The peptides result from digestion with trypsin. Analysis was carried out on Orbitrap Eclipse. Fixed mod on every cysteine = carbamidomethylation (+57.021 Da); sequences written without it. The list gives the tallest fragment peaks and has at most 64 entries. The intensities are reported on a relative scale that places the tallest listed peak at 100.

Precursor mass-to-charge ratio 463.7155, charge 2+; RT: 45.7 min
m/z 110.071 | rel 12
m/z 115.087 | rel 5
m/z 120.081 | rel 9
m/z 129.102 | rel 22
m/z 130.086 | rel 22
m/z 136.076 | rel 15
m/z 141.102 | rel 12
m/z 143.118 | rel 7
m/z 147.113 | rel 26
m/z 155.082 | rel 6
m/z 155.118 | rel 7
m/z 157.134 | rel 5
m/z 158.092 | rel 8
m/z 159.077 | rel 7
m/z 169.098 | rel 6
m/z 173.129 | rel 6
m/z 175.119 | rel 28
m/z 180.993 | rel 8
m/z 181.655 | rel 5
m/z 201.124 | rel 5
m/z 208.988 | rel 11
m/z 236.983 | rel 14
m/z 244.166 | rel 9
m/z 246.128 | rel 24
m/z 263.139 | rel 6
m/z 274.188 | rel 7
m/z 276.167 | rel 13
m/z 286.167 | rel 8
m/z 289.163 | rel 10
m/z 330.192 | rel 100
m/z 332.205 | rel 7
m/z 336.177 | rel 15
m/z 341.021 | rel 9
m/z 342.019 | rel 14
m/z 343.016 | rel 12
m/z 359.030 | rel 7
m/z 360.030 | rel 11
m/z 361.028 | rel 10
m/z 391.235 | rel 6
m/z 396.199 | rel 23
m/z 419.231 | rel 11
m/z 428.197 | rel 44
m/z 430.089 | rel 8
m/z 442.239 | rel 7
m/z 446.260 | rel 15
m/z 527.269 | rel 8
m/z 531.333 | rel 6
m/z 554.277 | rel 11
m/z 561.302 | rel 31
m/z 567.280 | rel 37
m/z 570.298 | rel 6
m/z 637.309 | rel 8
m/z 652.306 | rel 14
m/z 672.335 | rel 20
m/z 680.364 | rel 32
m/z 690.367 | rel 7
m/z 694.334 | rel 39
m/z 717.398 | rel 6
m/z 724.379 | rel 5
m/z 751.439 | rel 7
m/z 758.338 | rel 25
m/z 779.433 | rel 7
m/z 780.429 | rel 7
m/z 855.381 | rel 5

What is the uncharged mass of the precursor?
925.416 Da, where the mass equals 2 times (m/z − 1.00728).

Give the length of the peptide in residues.
A total of 8 residues.

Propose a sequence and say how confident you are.
1. APGM(ox)TMFR (prob. 0.95)

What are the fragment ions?
120.081 is imm F | 141.102 is a2 | 158.092 is y1-NH3 | 169.098 is b2 | 175.119 is y1 | 396.199 is y7-CH4SO++ | 428.197 is y7++ | 554.277 is y4 | 694.334 is y6-CH4SO | 758.338 is y6 | 855.381 is y7

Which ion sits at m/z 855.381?
At m/z 855.381 the ion is y7, which denotes the last 7 residues (PGMTMFR), charge 1+.

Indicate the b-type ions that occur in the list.
b2.

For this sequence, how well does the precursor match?
Since the calculated m/z is 463.7148, the error works out to +1.6 ppm.

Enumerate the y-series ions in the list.
y1, y4, y6 and y7.